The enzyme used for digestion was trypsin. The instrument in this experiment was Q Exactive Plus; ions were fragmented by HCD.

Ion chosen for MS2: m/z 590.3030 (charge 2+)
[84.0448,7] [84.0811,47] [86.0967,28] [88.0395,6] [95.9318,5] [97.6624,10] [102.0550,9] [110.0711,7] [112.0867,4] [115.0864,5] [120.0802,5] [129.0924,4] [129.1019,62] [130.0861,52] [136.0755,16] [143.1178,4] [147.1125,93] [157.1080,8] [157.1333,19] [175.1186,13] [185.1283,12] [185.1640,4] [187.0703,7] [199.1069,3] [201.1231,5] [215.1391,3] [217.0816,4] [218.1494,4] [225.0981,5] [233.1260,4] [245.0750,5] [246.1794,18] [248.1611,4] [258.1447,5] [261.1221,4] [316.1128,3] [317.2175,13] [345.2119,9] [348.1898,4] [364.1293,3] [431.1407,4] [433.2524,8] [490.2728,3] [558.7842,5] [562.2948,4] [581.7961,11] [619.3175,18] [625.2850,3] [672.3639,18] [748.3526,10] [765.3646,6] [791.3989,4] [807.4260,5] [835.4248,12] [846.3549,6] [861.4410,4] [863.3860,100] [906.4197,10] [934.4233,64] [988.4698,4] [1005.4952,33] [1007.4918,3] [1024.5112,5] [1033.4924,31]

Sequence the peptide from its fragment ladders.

Precursor neutral mass is 1178.591 Da (m/z 590.3030, charge state 2+).

The y ions, taken from the C-terminus, build up from water plus a proton (19.018):
y1 147.1125: +128.0947 = K
y2 246.1794: +99.0669 = V
y3 317.2175: +71.0381 = A
Gap between the last y ion and the whole peptide (MH+): 862.38 = a gap of unknown composition

b-ion series, N-terminus onward, starting at 1.007 (a proton):
b? 433.2524: +432.2451 = a gap of unknown composition
b? 490.2728: +57.0204 = G
b? 619.3175: +129.0447 = maybe E
b? 748.3526: +129.0351 = E
b? 863.3860: +115.0334 = D
b? 934.4233: +71.0373 = A
b? 1033.4924: +99.0691 = V
The last b ion falls 128.10 short of MH+ minus water, which corresponds to K

That gives <432.2451>G<129.0447>EDAVK; these steps do not settle the rest.

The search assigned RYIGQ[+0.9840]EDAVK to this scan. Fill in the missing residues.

RYI accounts for the 432.2451 gap (calc. 432.249).
Q[+0.9840] accounts for the 129.0447 gap (calc. 129.043).
Its calculated mass is 1178.593 Da, and the precursor gives 1178.591.

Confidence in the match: 99%
Peak assignments: y1 +K = 147.1125, y2 +V = 246.1794, y3 +A = 317.2175, b3 +RYI = 433.2524, b4 +G = 490.2728, b5 +Q[+0.9840] = 619.3175, b6 +E = 748.3526, b7 +D = 863.3860, b8 +A = 934.4233, b9 +V = 1033.4924, y1-H2O = 129.1019, y1-NH3 = 130.0861, y9-H2O = 1005.4952, b7-NH3 = 846.3549, GQ[+0.9840] internal = 187.0703, ED-CO internal = 217.0816, ED internal = 245.0750, GQ[+0.9840]E internal = 316.1128, GQ[+0.9840]ED internal = 431.1407, imm E-H2O = 84.0448, imm K-NH3 = 84.0811, imm L/I = 86.0967, imm D = 88.0395, imm E = 102.0550, imm R-NH3 = 112.0867, imm Y = 136.0755